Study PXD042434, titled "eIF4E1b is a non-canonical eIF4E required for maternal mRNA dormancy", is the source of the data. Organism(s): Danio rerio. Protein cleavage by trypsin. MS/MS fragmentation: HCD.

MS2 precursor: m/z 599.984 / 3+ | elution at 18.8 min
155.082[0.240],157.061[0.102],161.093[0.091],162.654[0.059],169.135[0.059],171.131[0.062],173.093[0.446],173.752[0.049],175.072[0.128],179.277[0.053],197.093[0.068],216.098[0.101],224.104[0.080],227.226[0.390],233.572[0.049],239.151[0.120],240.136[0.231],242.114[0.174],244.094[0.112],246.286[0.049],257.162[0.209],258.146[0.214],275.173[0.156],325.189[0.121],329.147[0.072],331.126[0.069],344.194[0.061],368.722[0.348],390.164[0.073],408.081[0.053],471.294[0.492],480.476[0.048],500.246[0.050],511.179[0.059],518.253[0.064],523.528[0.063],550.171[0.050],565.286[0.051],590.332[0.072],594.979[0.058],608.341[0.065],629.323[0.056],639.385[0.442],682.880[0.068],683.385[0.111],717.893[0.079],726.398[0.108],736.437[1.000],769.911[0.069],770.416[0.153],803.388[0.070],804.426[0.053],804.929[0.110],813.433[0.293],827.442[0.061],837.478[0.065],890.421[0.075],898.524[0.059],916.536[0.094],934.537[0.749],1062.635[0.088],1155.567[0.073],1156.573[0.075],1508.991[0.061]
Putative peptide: ATSSSSSQKPTPPAPVQK 99%
Mods: none
Calculated mass: 1796.9268 Da
Matched intensity: 68%
Bonds covered: 11 of 17
Organism: Danio rerio
Precursor neutral mass: 1796.930 Da
Ion assignments:
155.082	b2-H2O
157.061	int(SS-H2O)
173.093	b2
175.072	int(SS)
216.098	int(SQ)
242.114	b3-H2O
257.162	y2-H2O
258.146	y2-NH3
275.173	y2
325.189	int(PVQ)
329.147	b4-H2O
344.194	int(SQK)
368.722	y7++
390.164	int(SSSQ)
471.294	y4
590.332	int(PPAPVQ)
639.385	y6
682.880	y13++
683.385	y13++ M+1
717.893	y14-NH3++
726.398	y14++
736.437	y7
769.911	y15++
804.426	y16-H2O++
813.433	y16++
837.478	y8
916.536	y9-H2O
934.537	y9
1062.635	y10